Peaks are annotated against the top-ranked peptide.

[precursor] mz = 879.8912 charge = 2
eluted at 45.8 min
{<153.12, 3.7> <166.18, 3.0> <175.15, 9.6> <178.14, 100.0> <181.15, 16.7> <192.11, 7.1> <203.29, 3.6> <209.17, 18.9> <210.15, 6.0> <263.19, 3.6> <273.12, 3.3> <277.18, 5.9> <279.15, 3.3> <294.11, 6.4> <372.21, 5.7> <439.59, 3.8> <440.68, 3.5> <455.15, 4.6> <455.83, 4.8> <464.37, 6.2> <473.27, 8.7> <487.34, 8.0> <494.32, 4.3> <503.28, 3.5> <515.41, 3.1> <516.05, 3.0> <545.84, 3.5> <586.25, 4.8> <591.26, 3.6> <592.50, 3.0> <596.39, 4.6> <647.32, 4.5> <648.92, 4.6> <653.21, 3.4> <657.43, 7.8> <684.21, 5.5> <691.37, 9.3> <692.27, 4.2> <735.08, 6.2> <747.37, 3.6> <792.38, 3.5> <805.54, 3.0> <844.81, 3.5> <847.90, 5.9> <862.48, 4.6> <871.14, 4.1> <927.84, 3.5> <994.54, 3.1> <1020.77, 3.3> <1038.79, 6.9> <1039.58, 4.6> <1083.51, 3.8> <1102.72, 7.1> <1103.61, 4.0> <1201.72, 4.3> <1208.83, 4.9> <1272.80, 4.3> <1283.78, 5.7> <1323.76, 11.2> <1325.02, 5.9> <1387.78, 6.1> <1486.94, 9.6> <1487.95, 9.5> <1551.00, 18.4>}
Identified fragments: 175.15 y1+ | 464.37 y4+ | 691.37 y7+ | 792.38 y8+ | 1102.72 y10+ | 1201.72 y11+ | 1272.80 y12+ | 1387.78 y13+ | 1551.00 y14+ | 209.17 b2+ | 372.21 b3+ | 487.34 b4+ | 657.43 b6+ | 181.15 a2+ | 871.14 prec-H2O++ | 692.27 y7+ 13C | 1103.61 y10+ 13C
ID: AHYDAVM[Oxidation]YTVGASSDR, 99%
Calculated mass: 1757.7679 Da; Error: -0.0 ppm; Share of listed intensity explained: 30%; Bonds covered: 9 of 15; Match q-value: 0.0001; Protein match: Ferredoxin/ferredoxin--NADP reductase, putative (DR_0496, Q9RX19); Residues: 124-139; Species: Deinococcus radiodurans; Measured neutral mass: 1757.768 Da

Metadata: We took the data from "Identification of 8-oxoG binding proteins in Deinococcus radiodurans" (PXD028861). The sample material stems from Deinococcus radiodurans R1 = ATCC 13939 = DSM 20539. The sample: strain: R1 (ATCC 13939); material: whole-cell lysate; genotype: wild type; treatment: 8-oxoG-modified RNA bait; medium: TGY; time: harvested at OD600 0.8; extract: RNA affinity pull-down eluate. Peptides were produced with trypsin as the protease. Fragmentation mode: HCD. Fragment masses are of low resolution, good to about 0.5 m/z.